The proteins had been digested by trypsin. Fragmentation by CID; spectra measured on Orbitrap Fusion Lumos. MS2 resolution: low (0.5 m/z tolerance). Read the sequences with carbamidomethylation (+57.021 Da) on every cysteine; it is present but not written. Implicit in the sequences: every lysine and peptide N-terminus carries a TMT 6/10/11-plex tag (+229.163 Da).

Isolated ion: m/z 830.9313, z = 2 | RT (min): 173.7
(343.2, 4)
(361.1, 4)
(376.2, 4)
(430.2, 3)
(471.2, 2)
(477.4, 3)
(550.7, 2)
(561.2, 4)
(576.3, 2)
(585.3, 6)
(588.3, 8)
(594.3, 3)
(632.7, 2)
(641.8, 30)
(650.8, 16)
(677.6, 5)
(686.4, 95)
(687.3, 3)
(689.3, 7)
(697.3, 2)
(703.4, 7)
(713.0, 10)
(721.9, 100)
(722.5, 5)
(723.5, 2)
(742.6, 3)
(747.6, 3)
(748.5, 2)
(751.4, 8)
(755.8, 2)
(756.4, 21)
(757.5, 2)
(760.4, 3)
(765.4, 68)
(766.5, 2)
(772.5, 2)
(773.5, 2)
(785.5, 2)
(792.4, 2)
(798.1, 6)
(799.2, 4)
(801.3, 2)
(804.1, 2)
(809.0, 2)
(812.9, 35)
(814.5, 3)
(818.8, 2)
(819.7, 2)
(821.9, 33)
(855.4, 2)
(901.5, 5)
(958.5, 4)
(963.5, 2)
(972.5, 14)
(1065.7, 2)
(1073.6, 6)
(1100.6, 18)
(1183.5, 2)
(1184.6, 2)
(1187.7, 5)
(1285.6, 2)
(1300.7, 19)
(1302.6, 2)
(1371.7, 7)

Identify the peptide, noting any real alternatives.
ETQDPTAQSLAASL - 99%

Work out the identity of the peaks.
343.2 is y4-H2O, 361.1 is y4, 561.2 is y6, 588.3 is b3, 686.4 is b4-NH3, 687.3 is b4-NH3 M+1, 689.3 is y7, 703.4 is b4, 760.4 is y8, 772.5 is a5, 821.9 is precursor-H2O++, 901.5 is b6, 958.5 is y10, 972.5 is b7, 1073.6 is y11, 1100.6 is b8, 1187.7 is b9, 1285.6 is y13-NH3, 1300.7 is b10, 1302.6 is y13, 1371.7 is b11

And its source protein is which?
von Willebrand factor A domain-containing protein 8 (Vwa8, A0A0G2K3W1), residues 643 to 656 (not unique: other genes encoding it, 1).

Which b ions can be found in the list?
b3, b4, b6, b7, b8, b9, b10 and b11.

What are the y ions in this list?
y4, y6, y7, y8, y10, y11 and y13.

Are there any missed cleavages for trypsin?
No site was missed.